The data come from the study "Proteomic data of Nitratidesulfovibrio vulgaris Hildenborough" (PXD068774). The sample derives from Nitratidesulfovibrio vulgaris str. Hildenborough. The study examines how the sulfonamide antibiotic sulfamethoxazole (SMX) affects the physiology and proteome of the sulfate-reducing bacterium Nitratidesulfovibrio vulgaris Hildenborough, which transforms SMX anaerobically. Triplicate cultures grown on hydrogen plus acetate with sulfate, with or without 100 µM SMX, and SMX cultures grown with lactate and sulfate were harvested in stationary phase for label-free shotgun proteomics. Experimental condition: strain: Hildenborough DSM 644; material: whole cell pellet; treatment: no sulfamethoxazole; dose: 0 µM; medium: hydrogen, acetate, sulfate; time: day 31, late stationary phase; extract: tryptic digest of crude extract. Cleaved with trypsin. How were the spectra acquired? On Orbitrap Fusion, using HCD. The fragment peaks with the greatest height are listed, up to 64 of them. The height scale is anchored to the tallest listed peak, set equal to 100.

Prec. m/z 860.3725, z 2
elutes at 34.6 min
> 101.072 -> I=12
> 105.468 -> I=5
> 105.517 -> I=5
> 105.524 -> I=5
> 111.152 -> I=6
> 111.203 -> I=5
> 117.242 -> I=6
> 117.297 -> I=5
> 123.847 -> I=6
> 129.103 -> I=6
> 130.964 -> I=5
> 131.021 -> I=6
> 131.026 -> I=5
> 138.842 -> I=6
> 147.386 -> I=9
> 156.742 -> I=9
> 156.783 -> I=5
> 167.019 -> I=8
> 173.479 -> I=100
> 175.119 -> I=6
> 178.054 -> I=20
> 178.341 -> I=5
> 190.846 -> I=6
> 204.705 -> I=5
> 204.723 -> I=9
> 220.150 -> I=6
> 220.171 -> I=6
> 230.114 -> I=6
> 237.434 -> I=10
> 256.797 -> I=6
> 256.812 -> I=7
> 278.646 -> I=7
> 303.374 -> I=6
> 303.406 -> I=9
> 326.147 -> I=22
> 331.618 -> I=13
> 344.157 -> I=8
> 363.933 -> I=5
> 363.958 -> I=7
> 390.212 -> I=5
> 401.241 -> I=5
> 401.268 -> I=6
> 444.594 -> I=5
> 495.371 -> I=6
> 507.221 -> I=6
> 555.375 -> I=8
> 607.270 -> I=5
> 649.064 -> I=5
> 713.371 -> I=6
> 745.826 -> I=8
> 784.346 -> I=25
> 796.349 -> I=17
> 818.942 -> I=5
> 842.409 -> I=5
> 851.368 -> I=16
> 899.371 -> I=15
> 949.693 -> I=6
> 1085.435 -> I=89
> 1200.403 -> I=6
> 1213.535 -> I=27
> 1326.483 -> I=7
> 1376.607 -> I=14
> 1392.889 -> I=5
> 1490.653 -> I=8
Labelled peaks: 175.119 = y1+ | 390.212 = y3+ | 784.346 = y6+ | 899.371 = y7+ | 1085.435 = y9+ | 1213.535 = y10+ | 607.270 = y10++ | 1376.607 = y11+ | 1490.653 = y12+ | 745.826 = y12++ | 796.349 = y13++ | 230.114 = b2+ | 344.157 = b3+ | 507.221 = b4+ | 326.147 = b3-H2O+ | 101.072 = a1+ | 851.368 = precursor-H2O++
Putative peptide: (+57.02)-ATNYKGEDYC(+57.02)ATNR
ID confidence: 0.85
Modified residues: carbamidomethylation on the N-terminus and carbamidomethylation on C10
Elemental formula: C70H106N22O27S
Share of listed intensity explained: 42%
Bonds covered: 9 of 13
From protein: Adenylyl-sulphate reductase, alpha subunit (aprA, Q72DT2)
Taxon: Nitratidesulfovibrio vulgaris
Order not fixed by the main ion series: G6-E7, Y9-A11, T12-N13